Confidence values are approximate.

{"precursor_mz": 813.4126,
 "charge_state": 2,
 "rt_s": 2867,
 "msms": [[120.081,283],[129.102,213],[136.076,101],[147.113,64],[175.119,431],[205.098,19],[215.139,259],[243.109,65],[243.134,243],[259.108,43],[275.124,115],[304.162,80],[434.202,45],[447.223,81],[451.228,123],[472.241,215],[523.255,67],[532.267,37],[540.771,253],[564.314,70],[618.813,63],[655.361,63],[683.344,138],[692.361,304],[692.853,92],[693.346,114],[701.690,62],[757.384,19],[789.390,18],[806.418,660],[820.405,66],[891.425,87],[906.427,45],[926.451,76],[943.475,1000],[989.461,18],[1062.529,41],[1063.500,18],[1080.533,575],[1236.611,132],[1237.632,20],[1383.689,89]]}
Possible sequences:
#1 LEFGVHHNQIFER: near certain, 99%
Chemical formula: C74H108N22O20
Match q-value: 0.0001
Peaks accounted for: 120.081 imm(F); 175.119 y1; 205.098 int. FG; 215.139 a2; 243.109 int. NQ; 243.134 b2; 275.124 int. HH; 304.162 y2; 434.202 y3-NH3; 447.223 b4; 451.228 y3; 472.241 y7++; 540.771 y8++; 564.314 y4; 618.813 y10++; 655.361 a6; 683.344 b6; 789.390 y6-NH3; 806.418 y6; 820.405 b7; 926.451 y7-NH3; 943.475 y7; 1063.500 y8-NH3; 1080.533 y8; 1236.611 y10; 1383.689 y11

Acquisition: Taxon: Arabidopsis thaliana. Conditions of this sample: strain: Col-0; material: roots; treatment: naphthyl acetic acid; dose: 5 µM; time: 3 days after treatment (17 days growth); medium: 0.3x Murashige and Skoog, 1% sucrose, liquid; extract: anti-GFP co-immunoprecipitation of crosslinked microsomes. The peptides come from proteins digested with trypsin. Spectrometer: Q Exactive.